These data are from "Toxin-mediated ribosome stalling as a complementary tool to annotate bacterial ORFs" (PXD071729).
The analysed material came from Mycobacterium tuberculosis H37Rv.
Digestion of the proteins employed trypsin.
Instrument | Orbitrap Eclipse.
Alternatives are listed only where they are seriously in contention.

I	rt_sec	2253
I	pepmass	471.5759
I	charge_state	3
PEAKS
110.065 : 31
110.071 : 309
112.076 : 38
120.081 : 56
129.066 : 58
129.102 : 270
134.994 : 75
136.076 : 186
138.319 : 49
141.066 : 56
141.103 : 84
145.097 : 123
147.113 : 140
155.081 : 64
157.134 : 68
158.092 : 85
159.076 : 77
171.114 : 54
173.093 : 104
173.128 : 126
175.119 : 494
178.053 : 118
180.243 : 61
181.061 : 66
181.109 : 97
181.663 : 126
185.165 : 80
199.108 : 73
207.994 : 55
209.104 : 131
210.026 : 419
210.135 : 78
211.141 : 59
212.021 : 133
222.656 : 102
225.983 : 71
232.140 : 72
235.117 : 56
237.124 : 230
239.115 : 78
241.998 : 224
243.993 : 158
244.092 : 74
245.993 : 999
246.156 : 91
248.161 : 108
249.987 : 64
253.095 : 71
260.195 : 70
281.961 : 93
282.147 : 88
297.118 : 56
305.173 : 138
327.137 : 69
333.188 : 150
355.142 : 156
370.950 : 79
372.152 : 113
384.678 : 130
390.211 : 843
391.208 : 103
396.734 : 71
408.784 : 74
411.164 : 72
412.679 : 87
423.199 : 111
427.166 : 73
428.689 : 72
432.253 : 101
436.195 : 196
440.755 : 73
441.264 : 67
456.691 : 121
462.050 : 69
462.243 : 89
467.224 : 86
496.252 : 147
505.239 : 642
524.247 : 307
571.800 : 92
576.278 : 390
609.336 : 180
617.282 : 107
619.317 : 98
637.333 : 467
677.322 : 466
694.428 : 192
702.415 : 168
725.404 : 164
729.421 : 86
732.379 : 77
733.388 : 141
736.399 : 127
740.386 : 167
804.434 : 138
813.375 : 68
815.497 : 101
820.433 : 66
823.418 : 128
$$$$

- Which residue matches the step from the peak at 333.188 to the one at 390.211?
  The gap comes to 57.023. The residue that fits is glycine (G), residue mass 57.021.

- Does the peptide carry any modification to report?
  Modifications to report: none.

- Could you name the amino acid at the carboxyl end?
  R, arginine.

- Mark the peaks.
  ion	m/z
y1	175.119
y2	232.140
y3	333.188
y4	390.211
y5	505.239
y6	576.278
y7	677.322
b4	467.224
b5	524.247
b6	637.333
b7	736.399
y1-NH3	158.092
b6-H2O	619.317
a5	496.252
a6	609.336
ADG internal	244.092
THDG internal	411.164
HDGI internal	423.199
immonium H	110.071

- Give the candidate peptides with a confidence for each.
  1. ITHDGIVTADGTGR - 0.99